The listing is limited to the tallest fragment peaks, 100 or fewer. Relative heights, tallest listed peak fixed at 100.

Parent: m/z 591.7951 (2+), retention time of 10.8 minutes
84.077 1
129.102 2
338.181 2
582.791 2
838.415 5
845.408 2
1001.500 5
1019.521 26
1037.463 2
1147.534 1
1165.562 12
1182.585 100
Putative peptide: KSESRQERY
Probability: 90%
Mods: none; Calculated monoisotopic mass: 1181.5789 Da; Precursor error: -2.7 ppm; Explained intensity: 74%; Backbone bonds with an ion: 3 of 8; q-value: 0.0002; Stretches of unproven order: K1-E3, S4-E7
Marked peaks: y2 at 338.181 | precursor-H2O 2+ at 582.791 | y6 at 838.415 | b7 at 845.408 | b8 at 1001.500 | y8-NH3 at 1037.463 | precursor at 1182.585

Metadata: The sample under study is from Homo sapiens. Sample conditions: extract: MHC class I immunoprecipitated peptides. Prep note: protease digestion skipped. Acquisition instrument: orbitrap.